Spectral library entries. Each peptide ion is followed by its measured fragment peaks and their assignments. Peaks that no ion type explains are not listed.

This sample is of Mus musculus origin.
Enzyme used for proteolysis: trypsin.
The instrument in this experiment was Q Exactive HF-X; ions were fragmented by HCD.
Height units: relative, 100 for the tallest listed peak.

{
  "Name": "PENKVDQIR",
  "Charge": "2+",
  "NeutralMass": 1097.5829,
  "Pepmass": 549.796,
  "peak_list": [[102.056,26,"immonium E"],[158.092,30,"y1-NH3"],[175.119,59,"y1"],[199.108,64,"a2"],[226.119,17,"b4-H2O++"],[227.103,67,"b2"],[243.145,20,"int(NK)"],[288.204,18,"y2"],[341.146,31,"b3"],[379.731,14,"y6++"],[416.261,32,"y3"],[436.752,50,"y7++"],[469.241,16,"b4"],[492.268,35,"y8-H2O++"],[501.273,23,"y8++"],[531.285,59,"y4"],[540.795,13,"prec-H2O++"],[541.287,49,"prec-NH3++"],[630.357,91,"y5"],[683.336,13,"b6"],[741.432,14,"y6-NH3"],[758.454,88,"y6"],[855.469,16,"y7-NH3"],[872.494,100,"y7"],[1001.539,28,"y8"]]
}
Match probability: 99%

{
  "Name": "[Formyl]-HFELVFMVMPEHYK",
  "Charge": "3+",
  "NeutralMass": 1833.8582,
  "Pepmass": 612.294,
  "peak_list": [[102.055,25,"immonium E"],[104.053,80,"immonium M"],[110.072,26,"immonium H"],[120.081,100,"immonium F"],[129.103,74,"y1-H2O"],[136.076,21,"immonium Y"],[147.113,30,"y1"],[166.061,13,"b1"],[337.168,13,"y5++"],[442.171,28,"b3"],[447.234,19,"y3"],[555.255,59,"b4"],[654.322,73,"b5"],[673.331,88,"y5"],[801.395,55,"b6"],[804.377,33,"y6"],[903.436,20,"y7"],[932.429,16,"b7"],[1034.468,11,"y8"]]
}
Match probability: 90%

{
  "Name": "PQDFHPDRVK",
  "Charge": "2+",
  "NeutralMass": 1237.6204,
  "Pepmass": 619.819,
  "peak_list": [[110.072,14,"immonium H"],[129.103,22,"y1-H2O"],[147.113,10,"y1"],[198.124,12,"a2"],[226.119,36,"b2"],[244.093,6,"int(QD)"],[285.133,5,"int(FH)"],[341.146,45,"b3"],[402.284,19,"y3"],[449.748,4,"y7++"],[460.219,8,"a4"],[488.214,21,"b4"],[497.232,12,"b8++"],[507.265,10,"y8++"],[538.252,5,"b9-NH3++"],[546.767,8,"b9++"],[562.289,10,"y9-H2O++"],[562.782,15,"y9-NH3++"],[571.293,22,"y9++"],[596.348,10,"y5-H2O"],[610.816,30,"prec-H2O++"],[611.314,31,"prec-H2O++ isotope"],[614.362,100,"y5"],[625.274,39,"b5"],[751.425,30,"y6"],[837.358,6,"b7"],[898.493,28,"y7"],[995.503,5,"y8-H2O"],[996.488,5,"y8-NH3"],[1013.520,42,"y8"],[1141.566,6,"y9"]]
}
Match probability: 99%

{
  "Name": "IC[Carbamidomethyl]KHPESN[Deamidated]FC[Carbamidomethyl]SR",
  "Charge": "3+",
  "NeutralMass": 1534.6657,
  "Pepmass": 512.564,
  "peak_list": [[102.056,13,"immonium E"],[110.072,52,"immonium H"],[175.119,27,"y1"],[274.123,23,"b2"],[422.180,29,"y3"],[426.195,24,"int(C[Carbamidomethyl]KH)"],[484.217,13,"b8++"],[499.207,50,"y8++"],[521.265,48,"b4-H2O"],[558.730,15,"y9-H2O++"],[567.738,44,"y9++"],[569.250,74,"y4"],[631.791,13,"y10++"],[684.279,18,"y5"],[711.796,96,"y11++"],[771.312,49,"y6"],[900.365,21,"y7"],[997.410,100,"y8"]]
}
Match probability: 99%